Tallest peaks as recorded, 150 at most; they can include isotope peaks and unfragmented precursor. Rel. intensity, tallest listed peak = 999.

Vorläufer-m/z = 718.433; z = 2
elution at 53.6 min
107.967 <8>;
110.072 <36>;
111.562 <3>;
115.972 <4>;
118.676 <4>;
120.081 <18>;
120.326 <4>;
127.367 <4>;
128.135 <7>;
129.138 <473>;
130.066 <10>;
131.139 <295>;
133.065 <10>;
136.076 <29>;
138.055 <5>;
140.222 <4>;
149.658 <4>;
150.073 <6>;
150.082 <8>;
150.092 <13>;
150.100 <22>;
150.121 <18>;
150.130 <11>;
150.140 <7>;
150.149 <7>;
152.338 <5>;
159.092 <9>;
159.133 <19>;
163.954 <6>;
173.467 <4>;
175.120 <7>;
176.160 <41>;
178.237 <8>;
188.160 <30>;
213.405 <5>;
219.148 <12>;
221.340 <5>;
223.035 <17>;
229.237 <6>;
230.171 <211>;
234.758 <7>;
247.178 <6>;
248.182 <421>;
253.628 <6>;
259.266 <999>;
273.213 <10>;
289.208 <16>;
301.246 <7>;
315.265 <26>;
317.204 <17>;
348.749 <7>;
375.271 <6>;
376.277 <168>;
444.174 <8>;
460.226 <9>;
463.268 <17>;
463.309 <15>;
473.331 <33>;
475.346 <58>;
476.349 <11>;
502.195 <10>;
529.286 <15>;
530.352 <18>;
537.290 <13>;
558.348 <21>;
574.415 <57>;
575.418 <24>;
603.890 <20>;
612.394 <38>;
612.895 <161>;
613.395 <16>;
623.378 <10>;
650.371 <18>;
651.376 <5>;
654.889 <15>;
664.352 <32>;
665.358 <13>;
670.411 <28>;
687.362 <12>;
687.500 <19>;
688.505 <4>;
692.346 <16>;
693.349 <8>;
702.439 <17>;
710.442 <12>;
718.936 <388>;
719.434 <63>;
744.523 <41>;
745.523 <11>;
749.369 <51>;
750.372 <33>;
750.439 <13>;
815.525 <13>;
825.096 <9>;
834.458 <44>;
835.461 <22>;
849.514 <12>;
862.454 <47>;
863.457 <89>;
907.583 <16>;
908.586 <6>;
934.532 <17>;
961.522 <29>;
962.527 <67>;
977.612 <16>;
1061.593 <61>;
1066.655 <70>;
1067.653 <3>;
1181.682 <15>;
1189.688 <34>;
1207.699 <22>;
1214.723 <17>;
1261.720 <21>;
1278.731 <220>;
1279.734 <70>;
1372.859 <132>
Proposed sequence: (+229.16)-PDSYGIVVK(+229.16)
Conf.: good, 90%
Calculated mass: 1434.8488 Da; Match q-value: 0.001; Protein match: Ribonuclease J1 (rnjA, Q45493); Neutral mass: 1434.851 Da; Specificity: one end was not made by the enzyme; Order taken from the database: P1-S3
What each peak is: 376.277 = y1, 475.346 = y2, 574.415 = y3, 687.500 = y4, 744.523 = y5, 907.583 = y6, 529.286 = b3, 692.346 = b4, 749.369 = b5, 862.454 = b6, 961.522 = b7, 664.352 = a4, 834.458 = a6, 136.076 = imm Y, 230.171 = tag ion, 128.135 = tag reporter, 129.138 = tag reporter, 131.139 = tag reporter, 476.349 = y2 isotope, 575.418 = y3 isotope, 665.358 = a4 isotope, 688.505 = y4 isotope, 693.349 = b4 isotope, 745.523 = y5 isotope, 750.372 = b5 isotope, 835.461 = a6 isotope, 908.586 = y6 isotope

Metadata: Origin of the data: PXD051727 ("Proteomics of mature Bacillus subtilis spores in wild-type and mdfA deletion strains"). Derived from Bacillus subtilis PY79. Sample details: strain: PY79; material: mature spores; extract: high pH reversed-phase peptide fraction; fraction: 7. The enzyme used for digestion was trypsin. For these measurements the instrument was Orbitrap Fusion.